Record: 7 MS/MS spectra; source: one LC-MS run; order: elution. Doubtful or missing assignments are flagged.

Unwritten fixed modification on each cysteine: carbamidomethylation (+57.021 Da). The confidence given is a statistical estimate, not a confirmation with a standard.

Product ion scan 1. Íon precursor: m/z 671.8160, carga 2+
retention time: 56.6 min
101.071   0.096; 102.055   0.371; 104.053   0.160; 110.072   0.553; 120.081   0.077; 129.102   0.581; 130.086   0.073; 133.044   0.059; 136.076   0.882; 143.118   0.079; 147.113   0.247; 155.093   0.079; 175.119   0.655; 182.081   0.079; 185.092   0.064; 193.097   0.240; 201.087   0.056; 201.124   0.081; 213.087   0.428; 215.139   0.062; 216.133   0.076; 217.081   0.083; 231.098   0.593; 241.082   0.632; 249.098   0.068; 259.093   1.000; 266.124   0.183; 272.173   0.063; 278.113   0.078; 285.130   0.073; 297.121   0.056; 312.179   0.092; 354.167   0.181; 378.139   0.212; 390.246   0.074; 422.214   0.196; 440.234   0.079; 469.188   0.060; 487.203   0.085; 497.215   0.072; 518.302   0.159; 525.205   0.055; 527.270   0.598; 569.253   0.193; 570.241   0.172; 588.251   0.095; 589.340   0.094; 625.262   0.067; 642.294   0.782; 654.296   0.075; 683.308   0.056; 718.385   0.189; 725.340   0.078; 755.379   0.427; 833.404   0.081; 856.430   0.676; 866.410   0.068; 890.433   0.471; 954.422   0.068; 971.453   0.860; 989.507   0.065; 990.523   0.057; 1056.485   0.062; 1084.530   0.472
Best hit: [Acetyl]-SELDTIDSQHR
How sure: highly likely
Mods: acetylation on the N-terminus
Mass error: +1.0 ppm
Annotated peaks:
101.071   0.096 (imm Q); 102.055   0.371 (a1); 104.053   0.160 (?); 110.072   0.553 (imm H); 120.081   0.077 (?); 129.102   0.581 (?); 130.086   0.073 (?); 133.044   0.059 (?); 136.076   0.882 (?); 143.118   0.079 (?); 147.113   0.247 (?); 155.093   0.079 (?); 175.119   0.655 (y1); 182.081   0.079 (?); 185.092   0.064 (?); 193.097   0.240 (?); 201.087   0.056 (?); 201.124   0.081 (?); 213.087   0.428 (?); 215.139   0.062 (TI internal); 216.133   0.076 (?); 217.081   0.083 (DT internal); 231.098   0.593 (a2); 241.082   0.632 (b2-H2O); 249.098   0.068 (?); 259.093   1.000 (b2); 266.124   0.183 (QH internal); 272.173   0.063 (?); 278.113   0.078 (?); 285.130   0.073 (?); 297.121   0.056 (?); 312.179   0.092 (y2); 354.167   0.181 (b3-H2O); 378.139   0.212 (?); 390.246   0.074 (?); 422.214   0.196 (?); 440.234   0.079 (y3); 469.188   0.060 (b4-H2O); 487.203   0.085 (b4); 497.215   0.072 (?); 518.302   0.159 (?); 525.205   0.055 (?); 527.270   0.598 (y4); 569.253   0.193 (?); 570.241   0.172 (b5-H2O); 588.251   0.095 (b5); 589.340   0.094 (?); 625.262   0.067 (y5-NH3); 642.294   0.782 (y5); 654.296   0.075 (?); 683.308   0.056 (?); 718.385   0.189 (?); 725.340   0.078 (?); 755.379   0.427 (y6); 833.404   0.081 (?); 856.430   0.676 (y7); 866.410   0.068 (?); 890.433   0.471 (?); 954.422   0.068 (y8-NH3); 971.453   0.860 (y8); 989.507   0.065 (?); 990.523   0.057 (?); 1056.485   0.062 (?); 1084.530   0.472 (y9)

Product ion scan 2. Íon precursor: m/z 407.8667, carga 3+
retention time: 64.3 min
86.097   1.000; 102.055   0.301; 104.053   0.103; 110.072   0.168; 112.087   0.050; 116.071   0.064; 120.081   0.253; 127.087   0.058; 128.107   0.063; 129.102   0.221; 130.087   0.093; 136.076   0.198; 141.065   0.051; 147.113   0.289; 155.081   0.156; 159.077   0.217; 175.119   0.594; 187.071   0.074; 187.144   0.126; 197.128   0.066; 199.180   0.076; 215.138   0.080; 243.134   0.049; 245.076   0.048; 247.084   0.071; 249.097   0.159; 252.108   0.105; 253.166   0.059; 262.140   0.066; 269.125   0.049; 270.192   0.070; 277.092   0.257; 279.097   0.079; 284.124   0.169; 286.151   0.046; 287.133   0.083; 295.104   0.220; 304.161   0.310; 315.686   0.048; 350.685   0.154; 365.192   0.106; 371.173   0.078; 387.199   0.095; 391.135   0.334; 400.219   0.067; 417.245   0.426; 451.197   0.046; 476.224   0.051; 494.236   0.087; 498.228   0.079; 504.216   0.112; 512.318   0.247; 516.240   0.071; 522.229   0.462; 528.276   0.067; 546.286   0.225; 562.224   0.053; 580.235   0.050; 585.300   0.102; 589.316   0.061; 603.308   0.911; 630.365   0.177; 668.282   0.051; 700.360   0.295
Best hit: [Acetyl]-DHNIPGELER
How sure: highly likely
Mods: acetylation on the N-terminus
Mass error: -0.2 ppm
Protein match: Myosin-10 (Myh10, Q61879)
Residues: 207-216
Annotated peaks:
86.097   1.000 (imm L/I); 102.055   0.301 (imm E); 104.053   0.103 (?); 110.072   0.168 (imm H); 112.087   0.050 (imm R-NH3); 116.071   0.064 (?); 120.081   0.253 (?); 127.087   0.058 (PG-CO internal); 128.107   0.063 (?); 129.102   0.221 (?); 130.087   0.093 (?); 136.076   0.198 (?); 141.065   0.051 (?); 147.113   0.289 (?); 155.081   0.156 (PG internal); 159.077   0.217 (GE-CO internal); 175.119   0.594 (y1); 187.071   0.074 (GE internal); 187.144   0.126 (?); 197.128   0.066 (?); 199.180   0.076 (?); 215.138   0.080 (EL-CO internal); 243.134   0.049 (EL internal); 245.076   0.048 (?); 247.084   0.071 (?); 249.097   0.159 (?); 252.108   0.105 (HN internal); 253.166   0.059 (?); 262.140   0.066 (?); 269.125   0.049 (?); 270.192   0.070 (?); 277.092   0.257 (b2-H2O); 279.097   0.079 (?); 284.124   0.169 (PGE internal); 286.151   0.046 (y2-H2O); 287.133   0.083 (y2-NH3); 295.104   0.220 (b2); 304.161   0.310 (y2); 315.686   0.048 (?); 350.685   0.154 (y6++); 365.192   0.106 (HNI internal); 371.173   0.078 (?); 387.199   0.095 (?); 391.135   0.334 (b3-H2O); 400.219   0.067 (y3-NH3); 417.245   0.426 (y3); 451.197   0.046 (?); 476.224   0.051 (?); 494.236   0.087 (a4); 498.228   0.079 (?); 504.216   0.112 (b4-H2O); 512.318   0.247 (?); 516.240   0.071 (?); 522.229   0.462 (b4); 528.276   0.067 (y4-H2O); 546.286   0.225 (y4); 562.224   0.053 (?); 580.235   0.050 (?); 585.300   0.102 (y5-H2O); 589.316   0.061 (?); 603.308   0.911 (y5); 630.365   0.177 (?); 668.282   0.051 (?); 700.360   0.295 (y6)

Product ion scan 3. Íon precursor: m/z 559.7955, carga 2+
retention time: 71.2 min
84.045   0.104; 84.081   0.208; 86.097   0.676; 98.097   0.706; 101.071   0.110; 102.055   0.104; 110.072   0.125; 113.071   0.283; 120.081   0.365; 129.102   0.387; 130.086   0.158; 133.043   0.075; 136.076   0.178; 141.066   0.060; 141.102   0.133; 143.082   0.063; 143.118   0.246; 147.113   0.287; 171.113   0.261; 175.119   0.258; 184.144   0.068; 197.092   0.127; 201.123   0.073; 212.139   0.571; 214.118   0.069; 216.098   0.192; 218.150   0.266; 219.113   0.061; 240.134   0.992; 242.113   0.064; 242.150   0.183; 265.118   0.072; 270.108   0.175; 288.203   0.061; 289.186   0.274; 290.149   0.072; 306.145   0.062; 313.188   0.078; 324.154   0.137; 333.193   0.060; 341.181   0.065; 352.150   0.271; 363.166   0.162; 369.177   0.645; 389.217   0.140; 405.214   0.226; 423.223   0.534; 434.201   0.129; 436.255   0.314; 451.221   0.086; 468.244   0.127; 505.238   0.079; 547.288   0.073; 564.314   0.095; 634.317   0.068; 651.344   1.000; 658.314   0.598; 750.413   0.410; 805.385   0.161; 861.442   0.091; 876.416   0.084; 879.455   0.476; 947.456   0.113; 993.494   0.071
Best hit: [Delta:H(2)C(2)]-VNEVSQFAAK
How sure: highly likely
Mods: an acetaldehyde adduct on the N-terminus
Mass error: -0.3 ppm
Protein match: Spectrin alpha chain, non-erythrocytic 1 (Sptan1, P16546)
Residues: 205-214
Annotated peaks:
84.045   0.104 (imm E-H2O); 84.081   0.208 (imm K-NH3); 86.097   0.676 (?); 98.097   0.706 (a1); 101.071   0.110 (imm Q); 102.055   0.104 (imm E); 110.072   0.125 (?); 113.071   0.283 (?); 120.081   0.365 (imm F); 129.102   0.387 (y1-H2O); 130.086   0.158 (y1-NH3); 133.043   0.075 (?); 136.076   0.178 (?); 141.066   0.060 (?); 141.102   0.133 (?); 143.082   0.063 (AA internal); 143.118   0.246 (?); 147.113   0.287 (y1); 171.113   0.261 (?); 175.119   0.258 (?); 184.144   0.068 (?); 197.092   0.127 (?); 201.123   0.073 (y2-NH3); 212.139   0.571 (a2); 214.118   0.069 (?); 216.098   0.192 (SQ internal); 218.150   0.266 (y2); 219.113   0.061 (FA internal); 240.134   0.992 (b2); 242.113   0.064 (?); 242.150   0.183 (?); 265.118   0.072 (?); 270.108   0.175 (?); 288.203   0.061 (?); 289.186   0.274 (y3); 290.149   0.072 (FAA internal); 306.145   0.062 (?); 313.188   0.078 (?); 324.154   0.137 (?); 333.193   0.060 (?); 341.181   0.065 (a3); 352.150   0.271 (b3-NH3); 363.166   0.162 (SQF internal); 369.177   0.645 (b3); 389.217   0.140 (?); 405.214   0.226 (?); 423.223   0.534 (?); 434.201   0.129 (SQFA internal); 436.255   0.314 (y4); 451.221   0.086 (b4-NH3); 468.244   0.127 (b4); 505.238   0.079 (?); 547.288   0.073 (y5-NH3); 564.314   0.095 (y5); 634.317   0.068 (y6-NH3); 651.344   1.000 (y6); 658.314   0.598 (?); 750.413   0.410 (y7); 805.385   0.161 (?); 861.442   0.091 (y8-H2O); 876.416   0.084 (?); 879.455   0.476 (y8); 947.456   0.113 (?); 993.494   0.071 (y9)

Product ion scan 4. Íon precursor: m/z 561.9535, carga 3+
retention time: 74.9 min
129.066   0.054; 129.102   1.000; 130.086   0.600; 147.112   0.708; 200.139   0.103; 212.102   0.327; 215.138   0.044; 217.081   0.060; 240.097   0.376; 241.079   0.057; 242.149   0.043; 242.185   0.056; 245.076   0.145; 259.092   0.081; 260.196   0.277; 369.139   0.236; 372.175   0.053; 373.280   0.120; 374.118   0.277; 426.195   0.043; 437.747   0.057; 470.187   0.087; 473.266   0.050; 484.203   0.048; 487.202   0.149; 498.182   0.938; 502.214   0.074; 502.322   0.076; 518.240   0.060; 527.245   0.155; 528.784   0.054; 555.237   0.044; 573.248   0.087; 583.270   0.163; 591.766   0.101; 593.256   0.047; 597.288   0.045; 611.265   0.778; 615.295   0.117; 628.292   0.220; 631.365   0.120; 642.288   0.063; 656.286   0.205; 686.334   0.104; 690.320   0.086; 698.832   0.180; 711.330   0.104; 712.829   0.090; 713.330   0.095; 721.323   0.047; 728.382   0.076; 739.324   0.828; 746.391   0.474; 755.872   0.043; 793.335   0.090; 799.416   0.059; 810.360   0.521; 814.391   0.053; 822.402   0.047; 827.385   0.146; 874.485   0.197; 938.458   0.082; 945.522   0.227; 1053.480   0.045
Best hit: QEE[Dehydrated]ELQAKDEELLK
How sure: about even
Other contenders: QEEE[Dehydrated]LQAKDEELLK (less likely); QE[Dehydrated]EELQAKDEELLK (less likely)
Protein match: Myosin-10 (Myh10, Q61879)
Residues: 850-863
Annotated peaks, assuming the first:
129.066   0.054 (?); 129.102   1.000 (y1-H2O); 130.086   0.600 (y1-NH3); 147.112   0.708 (y1); 200.139   0.103 (AK internal); 212.102   0.327 (?); 215.138   0.044 (?); 217.081   0.060 (DE-CO internal); 240.097   0.376 (b2-H2O); 241.079   0.057 (b2-NH3); 242.149   0.043 (LQ internal); 242.185   0.056 (y2-H2O); 245.076   0.145 (DE internal); 259.092   0.081 (EE internal); 260.196   0.277 (y2); 369.139   0.236 (b3); 372.175   0.053 (EEL internal); 373.280   0.120 (y3); 374.118   0.277 (DEE internal); 426.195   0.043 (?); 437.747   0.057 (y7++); 470.187   0.087 (a4); 473.266   0.050 (y8++); 484.203   0.048 (?); 487.202   0.149 (DEEL internal); 498.182   0.938 (b4); 502.214   0.074 (KDEE internal); 502.322   0.076 (y4); 518.240   0.060 (b9-H2O++); 527.245   0.155 (b9++); 528.784   0.054 (y9-NH3++); 555.237   0.044 (?); 573.248   0.087 (?); 583.270   0.163 (a5); 591.766   0.101 (b10++); 593.256   0.047 (b5-H2O); 597.288   0.045 (?); 611.265   0.778 (b5); 615.295   0.117 (?); 628.292   0.220 (?); 631.365   0.120 (y5); 642.288   0.063 (?); 656.286   0.205 (b11++); 686.334   0.104 (?); 690.320   0.086 (?); 698.832   0.180 (?); 711.330   0.104 (a6); 712.829   0.090 (b12++); 713.330   0.095 (b12++ 13C); 721.323   0.047 (?); 728.382   0.076 (y6-H2O); 739.324   0.828 (b6); 746.391   0.474 (y6); 755.872   0.043 (?); 793.335   0.090 (b7-NH3); 799.416   0.059 (?); 810.360   0.521 (b7); 814.391   0.053 (?); 822.402   0.047 (?); 827.385   0.146 (?); 874.485   0.197 (y7); 938.458   0.082 (b8); 945.522   0.227 (y8); 1053.480   0.045 (b9)

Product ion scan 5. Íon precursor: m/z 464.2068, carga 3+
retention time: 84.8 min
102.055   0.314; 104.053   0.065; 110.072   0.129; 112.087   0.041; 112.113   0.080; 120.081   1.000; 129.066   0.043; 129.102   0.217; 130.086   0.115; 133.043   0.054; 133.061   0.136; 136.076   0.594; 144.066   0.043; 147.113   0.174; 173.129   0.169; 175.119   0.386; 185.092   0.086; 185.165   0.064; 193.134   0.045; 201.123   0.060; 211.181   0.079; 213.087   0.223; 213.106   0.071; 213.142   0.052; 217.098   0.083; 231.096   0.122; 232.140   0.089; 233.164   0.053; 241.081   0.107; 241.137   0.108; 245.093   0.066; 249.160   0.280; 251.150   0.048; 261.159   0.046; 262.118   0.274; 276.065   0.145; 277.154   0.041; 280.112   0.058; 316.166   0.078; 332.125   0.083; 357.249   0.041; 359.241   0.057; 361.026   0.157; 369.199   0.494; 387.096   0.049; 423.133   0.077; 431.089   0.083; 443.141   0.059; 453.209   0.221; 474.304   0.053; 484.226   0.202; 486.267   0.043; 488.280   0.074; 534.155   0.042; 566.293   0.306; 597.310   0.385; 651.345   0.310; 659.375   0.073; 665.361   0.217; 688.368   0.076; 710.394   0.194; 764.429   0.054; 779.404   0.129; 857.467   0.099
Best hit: [Acetyl]-SEDCFILDHGR
How sure: highly likely
Mods: acetylation on the N-terminus
Mass error: +0.2 ppm
Protein match: Gelsolin (Gsn, P13020)
Residues: 326-336
Annotated peaks:
102.055   0.314 (a1); 104.053   0.065 (?); 110.072   0.129 (imm H); 112.087   0.041 (imm R-NH3); 112.113   0.080 (?); 120.081   1.000 (imm F); 129.066   0.043 (?); 129.102   0.217 (?); 130.086   0.115 (?); 133.043   0.054 (imm C(cam)); 133.061   0.136 (?); 136.076   0.594 (?); 144.066   0.043 (?); 147.113   0.174 (?); 173.129   0.169 (?); 175.119   0.386 (y1); 185.092   0.086 (?); 185.165   0.064 (?); 193.134   0.045 (?); 201.123   0.060 (?); 211.181   0.079 (?); 213.087   0.223 (?); 213.106   0.071 (?); 213.142   0.052 (?); 217.098   0.083 (?); 231.096   0.122 (a2); 232.140   0.089 (y2); 233.164   0.053 (?); 241.081   0.107 (b2-H2O); 241.137   0.108 (?); 245.093   0.066 (?); 249.160   0.280 (?); 251.150   0.048 (?); 261.159   0.046 (?); 262.118   0.274 (?); 276.065   0.145 (?); 277.154   0.041 (?); 280.112   0.058 (?); 316.166   0.078 (?); 332.125   0.083 (?); 357.249   0.041 (?); 359.241   0.057 (?); 361.026   0.157 (?); 369.199   0.494 (y3); 387.096   0.049 (?); 423.133   0.077 (DCF internal); 431.089   0.083 (?); 443.141   0.059 (?); 453.209   0.221 (?); 474.304   0.053 (?); 484.226   0.202 (y4); 486.267   0.043 (?); 488.280   0.074 (?); 534.155   0.042 (b4); 566.293   0.306 (?); 597.310   0.385 (y5); 651.345   0.310 (?); 659.375   0.073 (?); 665.361   0.217 (?); 688.368   0.076 (?); 710.394   0.194 (y6); 764.429   0.054 (?); 779.404   0.129 (?); 857.467   0.099 (y7)

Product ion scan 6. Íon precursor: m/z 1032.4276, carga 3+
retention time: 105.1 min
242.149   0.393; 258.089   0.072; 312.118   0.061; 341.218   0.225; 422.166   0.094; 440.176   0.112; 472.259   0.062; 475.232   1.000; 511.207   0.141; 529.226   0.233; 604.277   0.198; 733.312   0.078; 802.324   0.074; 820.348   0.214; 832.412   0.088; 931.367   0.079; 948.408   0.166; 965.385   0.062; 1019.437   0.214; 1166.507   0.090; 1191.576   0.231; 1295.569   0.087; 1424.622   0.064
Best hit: [Acetyl]-EGTQASEGYFSQSQEEEFAQSEEPCAK
How sure: about even
Annotated peaks:
242.149   0.393 (?); 258.089   0.072 (PC internal); 312.118   0.061 (b3-H2O); 341.218   0.225 (?); 422.166   0.094 (?); 440.176   0.112 (b4-H2O); 472.259   0.062 (?); 475.232   1.000 (y4); 511.207   0.141 (b5-H2O); 529.226   0.233 (b5); 604.277   0.198 (y5); 733.312   0.078 (y6); 802.324   0.074 (b8); 820.348   0.214 (y7); 832.412   0.088 (?); 931.367   0.079 (y8-NH3); 948.408   0.166 (y8); 965.385   0.062 (b9); 1019.437   0.214 (y9); 1166.507   0.090 (y10); 1191.576   0.231 (?); 1295.569   0.087 (y11); 1424.622   0.064 (y12)

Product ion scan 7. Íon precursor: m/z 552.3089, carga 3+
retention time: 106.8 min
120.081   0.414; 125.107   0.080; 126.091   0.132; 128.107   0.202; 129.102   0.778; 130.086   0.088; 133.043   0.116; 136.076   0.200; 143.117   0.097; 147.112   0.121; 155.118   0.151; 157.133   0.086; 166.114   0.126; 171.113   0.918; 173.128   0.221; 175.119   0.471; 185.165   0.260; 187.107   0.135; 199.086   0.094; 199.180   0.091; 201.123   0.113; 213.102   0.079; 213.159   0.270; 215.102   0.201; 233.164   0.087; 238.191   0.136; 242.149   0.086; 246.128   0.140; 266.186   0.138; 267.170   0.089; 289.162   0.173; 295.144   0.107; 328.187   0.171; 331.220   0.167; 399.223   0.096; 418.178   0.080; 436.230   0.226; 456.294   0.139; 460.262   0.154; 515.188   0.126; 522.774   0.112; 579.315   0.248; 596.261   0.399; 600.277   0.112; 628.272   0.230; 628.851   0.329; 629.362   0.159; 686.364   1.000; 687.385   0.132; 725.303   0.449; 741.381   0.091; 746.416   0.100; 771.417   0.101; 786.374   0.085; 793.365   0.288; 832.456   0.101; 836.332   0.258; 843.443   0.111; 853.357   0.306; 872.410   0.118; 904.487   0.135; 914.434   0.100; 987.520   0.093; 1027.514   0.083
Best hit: [Acetyl]-LKDVLLQVEDERR
How sure: more likely than not
Other contenders: LK[Acetyl]DVLLQVEDERR (less likely)
Protein match: Myosin-9 (Myh9, Q8VDD5)
Residues: 1844-1856
Annotated peaks, assuming the first:
120.081   0.414 (?); 125.107   0.080 (?); 126.091   0.132 (?); 128.107   0.202 (a1); 129.102   0.778 (?); 130.086   0.088 (?); 133.043   0.116 (?); 136.076   0.200 (?); 143.117   0.097 (?); 147.112   0.121 (?); 155.118   0.151 (?); 157.133   0.086 (?); 166.114   0.126 (y2++); 171.113   0.918 (?); 173.128   0.221 (?); 175.119   0.471 (y1); 185.165   0.260 (?); 187.107   0.135 (?); 199.086   0.094 (?); 199.180   0.091 (?); 201.123   0.113 (?); 213.102   0.079 (?); 213.159   0.270 (?); 215.102   0.201 (?); 233.164   0.087 (?); 238.191   0.136 (?); 242.149   0.086 (?); 246.128   0.140 (?); 266.186   0.138 (b2-H2O); 267.170   0.089 (b2-NH3); 289.162   0.173 (?); 295.144   0.107 (?); 328.187   0.171 (DVL internal); 331.220   0.167 (y2); 399.223   0.096 (b3); 418.178   0.080 (?); 436.230   0.226 (?); 456.294   0.139 (?); 460.262   0.154 (y3); 515.188   0.126 (?); 522.774   0.112 (y8++); 579.315   0.248 (y9++); 596.261   0.399 (?); 600.277   0.112 (?); 628.272   0.230 (?); 628.851   0.329 (y10++); 629.362   0.159 (?); 686.364   1.000 (y11++); 687.385   0.132 (?); 725.303   0.449 (?); 741.381   0.091 (?); 746.416   0.100 (?); 771.417   0.101 (?); 786.374   0.085 (y6-NH3); 793.365   0.288 (?); 832.456   0.101 (?); 836.332   0.258 (?); 843.443   0.111 (?); 853.357   0.306 (?); 872.410   0.118 (?); 904.487   0.135 (?); 914.434   0.100 (y7-NH3); 987.520   0.093 (?); 1027.514   0.083 (y8-NH3)

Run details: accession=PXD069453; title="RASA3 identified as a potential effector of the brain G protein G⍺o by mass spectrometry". Taxonomy: Mus musculus. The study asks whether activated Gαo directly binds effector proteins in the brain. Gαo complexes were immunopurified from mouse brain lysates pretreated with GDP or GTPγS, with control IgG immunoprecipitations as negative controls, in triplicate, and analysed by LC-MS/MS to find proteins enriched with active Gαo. The sample: material: whole brain lysate immunoprecipitate; treatment: anti-Gαo IP, GTPγS; dose: 100 µM nucleotide; extract: gel plug in-gel tryptic digest. Digest: trypsin. Measured on Q Exactive Plus.